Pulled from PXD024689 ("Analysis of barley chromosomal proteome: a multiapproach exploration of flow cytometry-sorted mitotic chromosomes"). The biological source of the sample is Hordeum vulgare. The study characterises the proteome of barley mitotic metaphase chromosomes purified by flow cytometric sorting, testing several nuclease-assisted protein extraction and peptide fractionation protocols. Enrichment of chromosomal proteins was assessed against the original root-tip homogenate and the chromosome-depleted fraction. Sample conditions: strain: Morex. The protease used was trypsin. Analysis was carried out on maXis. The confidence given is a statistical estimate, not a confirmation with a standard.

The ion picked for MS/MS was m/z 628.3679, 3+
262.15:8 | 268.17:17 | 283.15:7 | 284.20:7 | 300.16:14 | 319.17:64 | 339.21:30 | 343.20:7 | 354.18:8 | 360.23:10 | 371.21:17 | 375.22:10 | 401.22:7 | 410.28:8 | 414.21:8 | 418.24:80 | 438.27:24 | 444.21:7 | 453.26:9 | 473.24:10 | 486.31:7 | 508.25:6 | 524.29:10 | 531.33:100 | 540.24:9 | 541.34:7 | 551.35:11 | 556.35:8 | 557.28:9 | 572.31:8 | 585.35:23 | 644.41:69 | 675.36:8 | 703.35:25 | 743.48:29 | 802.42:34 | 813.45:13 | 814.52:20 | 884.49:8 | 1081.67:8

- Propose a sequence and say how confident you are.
  MKDATGVVPGLAVILVGSR (firm, 99%)

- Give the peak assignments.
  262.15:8 y2 | 268.17:17 int(PGL) | 283.15:7 ? | 284.20:7 int(LAV) | 300.16:14 ? | 319.17:64 y3 | 339.21:30 int(PGLA) | 343.20:7 ? | 354.18:8 ? | 360.23:10 ? | 371.21:17 ? | 375.22:10 ? | 401.22:7 y4-NH3 | 410.28:8 ? | 414.21:8 ? | 418.24:80 y4 | 438.27:24 int(PGLAV) | 444.21:7 ? | 453.26:9 ? | 473.24:10 ? | 486.31:7 ? | 508.25:6 ? | 524.29:10 ? | 531.33:100 y5 | 540.24:9 ? | 541.34:7 y11(2+) | 551.35:11 int(PGLAVI) | 556.35:8 ? | 557.28:9 ? | 572.31:8 ? | 585.35:23 ? | 644.41:69 y6 | 675.36:8 a7 | 703.35:25 b7 | 743.48:29 y7 | 802.42:34 b8 | 813.45:13 ? | 814.52:20 y8 | 884.49:8 ? | 1081.67:8 y11

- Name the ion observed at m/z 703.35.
  The peak at m/z 703.35 belongs to b7, i.e. the first 7 residues (MKDATGV), charge 1+.